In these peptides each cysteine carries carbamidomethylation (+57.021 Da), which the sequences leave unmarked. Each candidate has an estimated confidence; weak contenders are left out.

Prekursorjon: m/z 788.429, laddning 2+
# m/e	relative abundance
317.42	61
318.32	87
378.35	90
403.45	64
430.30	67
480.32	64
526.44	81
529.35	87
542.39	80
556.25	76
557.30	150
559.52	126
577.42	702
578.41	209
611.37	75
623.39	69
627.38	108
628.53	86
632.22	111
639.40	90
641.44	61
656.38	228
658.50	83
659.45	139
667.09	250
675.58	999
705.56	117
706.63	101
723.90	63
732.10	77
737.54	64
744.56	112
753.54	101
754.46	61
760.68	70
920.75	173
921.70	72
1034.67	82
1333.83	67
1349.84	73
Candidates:
#1 LISNNNSQKPYGLK [firm]
Elemental formula: C69H114N20O22
Theoretical neutral mass: 1574.8417 Da
Explained intensity: 57%
Taxon: Saccharomyces cerevisiae
Observed mass: 1574.843 Da
Labelled peaks:
- y3 +GLK, 317.42
- y4 +Y, 480.32
- y5 +P, 577.42
- y6 +K, 705.56
- y8 +SQ, 920.75
- y9 +N, 1034.67
- y11 2+ +NN, 632.22
- y12 +S, 1349.84
- y12 2+, 675.58
- y13 2+ +I, 732.10
- b5, 542.39
- b6 +N, 656.38
- b6-NH3, 639.40
- y5 13C, 578.41
- y8 13C, 921.70

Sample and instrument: Species of origin: Saccharomyces cerevisiae. Sample details: material: cells; medium: synthetic complete medium (SILAC light/heavy); time: early logarithmic phase. The digestion used trypsin. The fragmentation method was CID, and the measurements were made on LTQ Orbitrap Velos. Low-resolution MS/MS; allow 0.5 m/z on fragment masses.